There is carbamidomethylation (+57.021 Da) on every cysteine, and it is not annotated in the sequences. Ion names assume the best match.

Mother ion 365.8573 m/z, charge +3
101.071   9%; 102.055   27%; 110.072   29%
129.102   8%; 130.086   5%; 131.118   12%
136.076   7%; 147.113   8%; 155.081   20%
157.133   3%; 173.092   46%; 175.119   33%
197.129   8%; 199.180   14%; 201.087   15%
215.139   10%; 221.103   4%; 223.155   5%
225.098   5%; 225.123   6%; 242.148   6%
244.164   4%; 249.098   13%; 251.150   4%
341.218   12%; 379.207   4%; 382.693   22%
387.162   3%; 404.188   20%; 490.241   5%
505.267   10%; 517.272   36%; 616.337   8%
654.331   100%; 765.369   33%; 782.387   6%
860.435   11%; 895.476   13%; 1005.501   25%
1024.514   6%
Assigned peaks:
175.12	y1 +R
404.19	y3 +ND
517.27	y4 +L
654.33	y5 +H
782.39	y6 +Q
895.48	y7 +L
1024.51	y8 +E
201.09	b2 +AE
387.16	y3-NH3
765.37	y6-NH3
382.69	y6-H2O++
173.09	a2
223.16	int. HL-CO
242.15	int. LQ
251.15	int. HL
379.21	int. LQH
101.07	imm(Q)
102.06	imm(E)
110.07	imm(H)
Best hit: AELQHLNDR
Reliability: 99%
Could also be: n/a
Molecular formula: C45H74N16O16
Bond coverage: 7 of 8
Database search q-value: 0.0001
Observed mass: 1094.550 Da
Residues whose order the peaks leave open: N7-D8

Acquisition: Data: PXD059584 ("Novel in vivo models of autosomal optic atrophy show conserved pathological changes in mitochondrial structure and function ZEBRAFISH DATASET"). The sample comes from Danio rerio. Experimental condition: material: larval heads. Proteolysis: trypsin. The mass spectrometer was Q Exactive. The peak lists were processed by MaxQuant, which moves fragments of known charge to their 1+ m/z.